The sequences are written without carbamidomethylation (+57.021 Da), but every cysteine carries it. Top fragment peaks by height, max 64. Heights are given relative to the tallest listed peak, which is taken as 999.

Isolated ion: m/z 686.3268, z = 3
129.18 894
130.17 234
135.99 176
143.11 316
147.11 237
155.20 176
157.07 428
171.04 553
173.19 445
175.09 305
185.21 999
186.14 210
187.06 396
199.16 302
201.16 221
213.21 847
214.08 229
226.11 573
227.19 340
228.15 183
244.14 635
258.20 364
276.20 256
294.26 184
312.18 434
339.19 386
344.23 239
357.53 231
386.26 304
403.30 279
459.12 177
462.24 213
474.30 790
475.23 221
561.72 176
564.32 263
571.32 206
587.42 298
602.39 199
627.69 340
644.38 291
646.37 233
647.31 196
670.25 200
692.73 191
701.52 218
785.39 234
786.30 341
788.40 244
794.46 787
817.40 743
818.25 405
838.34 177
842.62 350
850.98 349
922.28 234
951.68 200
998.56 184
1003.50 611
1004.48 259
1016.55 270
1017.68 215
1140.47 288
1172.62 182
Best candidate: GVSLIGEFNHWGGNDAPMR (99%)
Modifications: none
Monoisotopic mass: 2055.9585 Da
Mass error: +0.0 ppm
Source protein: 1,4-alpha-glucan branching enzyme GlgB (glgB, A0R1Y4)
Location: 163-181
Taxon: Mycolicibacterium smegmatis
Residues whose order the peaks leave open: G1-V2, G6-E7, G12-D15, P17-M18
Interpreted peaks:
129.18 894 a2
130.17 234 none
135.99 176 none
143.11 316 none
147.11 237 none
155.20 176 none
157.07 428 b2
171.04 553 none
173.19 445 none
175.09 305 y1
185.21 999 none
186.14 210 none
187.06 396 none
199.16 302 none
201.16 221 none
213.21 847 none
214.08 229 none
226.11 573 b3-H2O
227.19 340 none
228.15 183 none
244.14 635 b3
258.20 364 none
276.20 256 none
294.26 184 none
312.18 434 none
339.19 386 b4-H2O
344.23 239 none
357.53 231 none
386.26 304 none
403.30 279 y3
459.12 177 b9²⁺
462.24 213 none
474.30 790 y4
475.23 221 y4 M+1
561.72 176 y10-H2O²⁺ or y15-H2O³⁺
564.32 263 none
571.32 206 none
587.42 298 none
602.39 199 none
627.69 340 y11²⁺
644.38 291 none
646.37 233 none
647.31 196 none
670.25 200 none
692.73 191 none
701.52 218 y12²⁺
785.39 234 b8-H2O or y14-H2O²⁺
786.30 341 none
788.40 244 none
794.46 787 y14²⁺
817.40 743 y8
818.25 405 y8 M+1
838.34 177 none
842.62 350 none
850.98 349 y15²⁺
922.28 234 none
951.68 200 none
998.56 184 none
1003.50 611 y9
1004.48 259 y9 M+1
1016.55 270 none
1017.68 215 none
1140.47 288 y10
1172.62 182 none

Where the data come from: This one is from Mycolicibacterium smegmatis. Experimental condition: material: whole cells; medium: Middlebrook 7H9; time: mid-exponential phase (OD600 0.8); genotype: wild type. Proteins were proteolysed with trypsin. The instrument was Orbitrap Fusion. The fragment scans are low resolution (about ±0.5 m/z).